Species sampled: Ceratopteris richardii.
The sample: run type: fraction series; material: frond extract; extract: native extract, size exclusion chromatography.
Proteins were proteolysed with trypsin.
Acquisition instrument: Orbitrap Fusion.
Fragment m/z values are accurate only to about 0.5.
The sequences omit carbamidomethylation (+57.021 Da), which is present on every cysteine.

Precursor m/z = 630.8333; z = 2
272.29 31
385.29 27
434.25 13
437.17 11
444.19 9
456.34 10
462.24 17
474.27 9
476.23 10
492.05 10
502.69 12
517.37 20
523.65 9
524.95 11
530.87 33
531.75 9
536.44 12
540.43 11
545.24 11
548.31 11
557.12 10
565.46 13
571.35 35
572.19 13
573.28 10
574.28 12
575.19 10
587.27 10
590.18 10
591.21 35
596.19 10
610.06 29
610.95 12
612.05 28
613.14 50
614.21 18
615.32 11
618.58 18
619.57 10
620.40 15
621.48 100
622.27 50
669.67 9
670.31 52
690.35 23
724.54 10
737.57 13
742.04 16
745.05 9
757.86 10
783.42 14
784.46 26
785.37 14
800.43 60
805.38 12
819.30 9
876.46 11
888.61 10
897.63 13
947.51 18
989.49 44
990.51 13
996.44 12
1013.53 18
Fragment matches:
mz,ion
272.29,y2 +PR
385.29,y3 +L
456.34,y4 +A
571.35,y5 +D
670.31,y6 +V
783.42,y7 +L
897.63,y8 +N
530.87,y9^2 +Y
591.21,b5
690.35,b6 +V
805.38,b7 +D
876.46,b8 +A
989.49,b9 +L
574.28,b5-NH3
621.48,precursor-H2O^2
572.19,y5 iso1
990.51,b9 iso1
Match: AEYNLVDALPR
P(correct): 0.99
Mods: none; Error: +0.8 ppm; Explained intensity: 39%; Backbone bonds with an ion: 8 of 10; Taxon: Ceratopteris richardii; Measured neutral mass: 1259.652 Da; Order taken from the database: A1-E2, P10-R11